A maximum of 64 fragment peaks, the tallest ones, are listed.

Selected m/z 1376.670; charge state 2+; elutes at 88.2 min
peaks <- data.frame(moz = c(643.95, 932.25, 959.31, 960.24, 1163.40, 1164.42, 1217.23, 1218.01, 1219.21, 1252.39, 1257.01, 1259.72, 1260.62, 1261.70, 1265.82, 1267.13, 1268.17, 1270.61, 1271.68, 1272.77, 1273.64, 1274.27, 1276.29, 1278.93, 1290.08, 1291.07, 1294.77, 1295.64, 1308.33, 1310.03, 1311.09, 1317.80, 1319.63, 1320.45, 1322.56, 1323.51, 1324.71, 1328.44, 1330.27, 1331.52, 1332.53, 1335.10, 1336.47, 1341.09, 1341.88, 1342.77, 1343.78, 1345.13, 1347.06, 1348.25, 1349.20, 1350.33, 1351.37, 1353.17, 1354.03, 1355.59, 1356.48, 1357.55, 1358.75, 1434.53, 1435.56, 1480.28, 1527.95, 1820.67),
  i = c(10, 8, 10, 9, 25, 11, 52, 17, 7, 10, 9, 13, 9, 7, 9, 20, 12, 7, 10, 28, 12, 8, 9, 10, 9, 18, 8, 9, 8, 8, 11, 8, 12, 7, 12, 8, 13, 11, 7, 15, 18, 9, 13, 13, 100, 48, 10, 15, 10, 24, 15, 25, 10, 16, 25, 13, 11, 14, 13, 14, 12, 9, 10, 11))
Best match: SADFVVEAIGDDVGTLGFSVE(cam)GPSQAK
Confidence: speculative
Close rivals: none
Precursor neutral mass: 2751.325 Da
Peak identities:
mz,ion
932.25,b(9)
959.31,y(9)
1163.40,y(11)
1164.42,y(11)+i
1259.72,y(12)-NH3
1260.62,y(12)-NH3+i
1357.55,b(14)-H2O
1358.75,b(14)-H2O+i
1434.53,y(14)
1435.56,y(14)+i
1820.67,y(18)

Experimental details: Digested with trypsin. The experiment used CID for fragmentation. Fragment masses are of low resolution, good to about 0.5 m/z.